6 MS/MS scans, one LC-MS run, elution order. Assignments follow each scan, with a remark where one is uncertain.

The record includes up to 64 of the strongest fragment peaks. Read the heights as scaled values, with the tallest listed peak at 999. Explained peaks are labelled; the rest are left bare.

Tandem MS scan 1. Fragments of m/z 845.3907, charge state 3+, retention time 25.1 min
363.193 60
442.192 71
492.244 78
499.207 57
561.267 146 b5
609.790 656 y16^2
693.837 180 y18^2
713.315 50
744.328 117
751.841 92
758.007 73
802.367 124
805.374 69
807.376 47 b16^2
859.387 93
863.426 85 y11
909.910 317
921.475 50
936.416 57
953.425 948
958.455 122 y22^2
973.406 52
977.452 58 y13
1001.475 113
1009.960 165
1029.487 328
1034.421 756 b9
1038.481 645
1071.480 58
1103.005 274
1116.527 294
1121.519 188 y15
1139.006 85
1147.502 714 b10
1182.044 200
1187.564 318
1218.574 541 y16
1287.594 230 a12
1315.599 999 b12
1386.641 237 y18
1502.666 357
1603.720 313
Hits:
* SRTTDGWDDLPAPSGGGGGGGGSAVSSK at M+1 (0.90)
Formula: C103H161N33O42

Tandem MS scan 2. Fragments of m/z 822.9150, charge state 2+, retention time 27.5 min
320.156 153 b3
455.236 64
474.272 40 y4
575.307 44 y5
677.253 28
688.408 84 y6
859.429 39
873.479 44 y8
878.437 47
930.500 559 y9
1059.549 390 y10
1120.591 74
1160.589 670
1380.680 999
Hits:
* YVGHEEGGQLTEAVR (0.90)
Formula: C70H109N21O25

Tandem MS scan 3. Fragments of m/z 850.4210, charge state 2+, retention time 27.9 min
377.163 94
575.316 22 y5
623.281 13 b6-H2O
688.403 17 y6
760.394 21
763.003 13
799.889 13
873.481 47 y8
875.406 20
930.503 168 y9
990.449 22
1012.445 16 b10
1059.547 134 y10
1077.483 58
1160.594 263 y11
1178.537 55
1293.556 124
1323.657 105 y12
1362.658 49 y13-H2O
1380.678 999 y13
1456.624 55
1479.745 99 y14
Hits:
* GYVGYTEGGQLTEAVR (0.99)
Formula: C74H114N20O26

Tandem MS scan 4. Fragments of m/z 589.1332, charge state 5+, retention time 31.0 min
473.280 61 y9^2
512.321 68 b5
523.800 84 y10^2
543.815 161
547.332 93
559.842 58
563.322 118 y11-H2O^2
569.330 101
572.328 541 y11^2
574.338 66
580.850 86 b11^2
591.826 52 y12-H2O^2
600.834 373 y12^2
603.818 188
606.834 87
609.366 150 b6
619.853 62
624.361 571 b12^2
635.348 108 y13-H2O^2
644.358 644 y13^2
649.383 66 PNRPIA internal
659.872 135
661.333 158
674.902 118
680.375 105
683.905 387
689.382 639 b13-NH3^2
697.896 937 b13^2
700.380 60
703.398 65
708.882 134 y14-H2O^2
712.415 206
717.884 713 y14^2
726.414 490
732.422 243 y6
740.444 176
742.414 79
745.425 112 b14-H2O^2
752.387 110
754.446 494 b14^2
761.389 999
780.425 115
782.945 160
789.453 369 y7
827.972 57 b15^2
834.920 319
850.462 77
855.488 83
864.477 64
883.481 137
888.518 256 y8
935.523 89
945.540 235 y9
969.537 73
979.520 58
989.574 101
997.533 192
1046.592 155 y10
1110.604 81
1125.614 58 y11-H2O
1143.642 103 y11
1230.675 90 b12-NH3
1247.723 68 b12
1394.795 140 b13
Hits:
* VGLKNPNRPIASFIFSGPTGVGK(+57.02)SELAK (0.50)
* VGLKNPNRPIASFIFSGPTGVGKSE(+57.02)LAK (0.20)
* VGLKNPNRPIASFIFSGPTGVGKSELAK(+57.02) (0.05)
* other (0.25)

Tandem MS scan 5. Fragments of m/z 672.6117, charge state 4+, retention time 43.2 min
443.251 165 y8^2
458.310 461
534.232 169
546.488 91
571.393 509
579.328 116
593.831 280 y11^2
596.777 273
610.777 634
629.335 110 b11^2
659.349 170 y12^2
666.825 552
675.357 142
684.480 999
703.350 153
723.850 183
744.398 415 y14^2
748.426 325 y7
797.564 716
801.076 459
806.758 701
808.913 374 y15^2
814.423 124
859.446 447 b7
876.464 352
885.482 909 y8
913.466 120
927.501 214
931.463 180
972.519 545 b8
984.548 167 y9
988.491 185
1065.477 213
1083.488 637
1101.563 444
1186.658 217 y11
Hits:
* VIND(+57.02)RFGIVEGLMTTVHSITATQK (0.15)
* (+57.02)-VINDRFGIVEGLMTTVHSITATQK (0.15)
* other (0.70)

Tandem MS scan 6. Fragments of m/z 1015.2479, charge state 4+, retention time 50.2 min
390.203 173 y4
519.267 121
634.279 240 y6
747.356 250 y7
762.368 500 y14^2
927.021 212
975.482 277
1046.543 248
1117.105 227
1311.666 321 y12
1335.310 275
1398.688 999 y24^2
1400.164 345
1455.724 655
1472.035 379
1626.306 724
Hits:
* YTDESLVAAAQLSYQYISDRFLPDKAIDLIDEAGSR plus an aluminium ion in place of three protons (+23.958 Da), site not determined (0.40)
* other (0.60)

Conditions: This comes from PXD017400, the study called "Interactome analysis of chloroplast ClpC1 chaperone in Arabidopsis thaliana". The sample material stems from Arabidopsis thaliana. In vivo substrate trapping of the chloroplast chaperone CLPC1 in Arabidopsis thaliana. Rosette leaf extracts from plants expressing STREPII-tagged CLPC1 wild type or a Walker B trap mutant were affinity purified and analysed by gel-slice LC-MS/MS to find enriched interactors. Recorded for this sample: material: rosette leaf, StrepTactin affinity eluate. Cleaved with trypsin. The instrument in this experiment was Q Exactive.